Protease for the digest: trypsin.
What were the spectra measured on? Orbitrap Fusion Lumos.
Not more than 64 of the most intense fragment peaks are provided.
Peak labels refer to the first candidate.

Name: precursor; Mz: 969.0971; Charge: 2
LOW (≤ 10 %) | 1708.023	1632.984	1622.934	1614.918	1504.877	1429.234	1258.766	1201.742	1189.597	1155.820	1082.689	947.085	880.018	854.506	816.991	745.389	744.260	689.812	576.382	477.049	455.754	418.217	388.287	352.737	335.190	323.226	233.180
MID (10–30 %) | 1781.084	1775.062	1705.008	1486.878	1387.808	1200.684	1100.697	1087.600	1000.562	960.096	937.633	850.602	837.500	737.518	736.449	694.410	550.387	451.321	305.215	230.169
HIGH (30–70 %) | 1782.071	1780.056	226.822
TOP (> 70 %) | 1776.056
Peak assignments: 451.321 [y1], 550.387 [y2], 736.449 [y4], 837.500 [y5], 1000.562 [y6], 1087.600 [y7], 1200.684 [y8], 737.518 [b1], 850.602 [b2], 937.633 [b3], 1100.697 [b4], 1201.742 [b5], 1258.766 [b6], 1387.808 [b7], 694.410 [b7 2+], 1486.878 [b8], 1082.689 [b4-H2O], 960.096 [precursor-H2O 2+], 305.215 [whole tag]
Match: [+304.2071]-K[+304.2071]LSYTGEVK[+304.2071], probability 0.99
Modifications: a TMTpro tag on the N-terminus, a TMTpro tag on K1 and a TMTpro tag on K9
Formula: C70[13C]21H152N14[15N]6O24
Monoisotopic mass: 1936.1815 Da
Mass error: -1.0 ppm
Share of listed intensity explained: 41%
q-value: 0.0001